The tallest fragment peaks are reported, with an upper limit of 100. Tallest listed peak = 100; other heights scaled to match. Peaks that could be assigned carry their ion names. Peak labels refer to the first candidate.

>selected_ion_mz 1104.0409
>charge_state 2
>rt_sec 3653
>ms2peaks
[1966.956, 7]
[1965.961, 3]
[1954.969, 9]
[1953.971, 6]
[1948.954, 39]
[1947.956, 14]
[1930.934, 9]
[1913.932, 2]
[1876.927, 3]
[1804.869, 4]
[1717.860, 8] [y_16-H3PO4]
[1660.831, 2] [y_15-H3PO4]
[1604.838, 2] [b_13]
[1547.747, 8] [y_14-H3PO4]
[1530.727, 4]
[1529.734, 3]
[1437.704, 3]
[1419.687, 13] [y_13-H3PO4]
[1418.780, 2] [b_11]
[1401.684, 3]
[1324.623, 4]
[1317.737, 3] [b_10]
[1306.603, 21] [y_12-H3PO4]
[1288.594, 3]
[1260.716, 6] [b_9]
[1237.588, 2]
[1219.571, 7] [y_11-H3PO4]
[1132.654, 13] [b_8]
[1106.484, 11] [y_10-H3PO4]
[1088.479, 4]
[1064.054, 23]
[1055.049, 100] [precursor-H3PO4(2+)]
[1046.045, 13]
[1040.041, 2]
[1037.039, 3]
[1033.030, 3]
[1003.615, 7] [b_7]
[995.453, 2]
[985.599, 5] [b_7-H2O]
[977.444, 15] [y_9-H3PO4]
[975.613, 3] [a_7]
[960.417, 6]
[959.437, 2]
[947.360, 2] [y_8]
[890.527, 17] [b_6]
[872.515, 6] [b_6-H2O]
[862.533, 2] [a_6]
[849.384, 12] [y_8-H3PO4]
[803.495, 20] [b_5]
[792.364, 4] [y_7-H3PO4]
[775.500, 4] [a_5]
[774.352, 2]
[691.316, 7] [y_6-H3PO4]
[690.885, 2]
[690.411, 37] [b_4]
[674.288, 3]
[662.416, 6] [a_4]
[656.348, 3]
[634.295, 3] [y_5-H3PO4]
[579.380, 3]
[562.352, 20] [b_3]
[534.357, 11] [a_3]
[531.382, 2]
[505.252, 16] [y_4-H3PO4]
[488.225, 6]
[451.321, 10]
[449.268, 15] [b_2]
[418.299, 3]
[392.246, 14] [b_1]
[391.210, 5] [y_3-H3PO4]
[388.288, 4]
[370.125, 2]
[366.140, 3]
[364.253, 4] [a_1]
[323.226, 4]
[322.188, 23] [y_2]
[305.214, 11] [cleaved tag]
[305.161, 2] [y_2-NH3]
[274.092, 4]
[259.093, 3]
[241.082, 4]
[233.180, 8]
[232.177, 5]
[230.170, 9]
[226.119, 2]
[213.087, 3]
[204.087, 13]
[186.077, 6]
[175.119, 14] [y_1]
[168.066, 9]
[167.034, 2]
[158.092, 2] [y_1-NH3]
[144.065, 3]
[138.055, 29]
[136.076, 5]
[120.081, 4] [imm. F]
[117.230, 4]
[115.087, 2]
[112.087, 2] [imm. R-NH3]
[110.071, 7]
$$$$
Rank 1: [TMTpro]-SGLQLSLEQGTGENS[Phospho]FR (0.99)
PTMs: a TMTpro tag on the N-terminus and phosphorylation on S15
Formula: C84[13C]7H149N24[15N]2O35P
Precursor mass error: +3.7 ppm
Intensity explained: 59%
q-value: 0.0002
Source protein: Nuclear autoantigen Sp-100 (SP100, P23497)
Residues: 166-182
Taxon: Homo sapiens
Precursor neutral mass: 2206.067 Da
Order not shown by the fragments: G12-E13, N14-S15

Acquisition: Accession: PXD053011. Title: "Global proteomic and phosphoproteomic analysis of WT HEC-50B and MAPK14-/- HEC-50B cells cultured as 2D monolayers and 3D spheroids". Sample: Homo sapiens. Sample details: strain: HEC-50B; material: cells; time: 12 days culture; extract: phosphopeptides (Fe-NTA enrichment); mixed conditions: wild type and MAPK14 knockout, 2D monolayer and 3D spheroid; fraction: 4. Digestion: trypsin. Peptides were fragmented with HCD and the spectra were recorded on Orbitrap Exploris 480.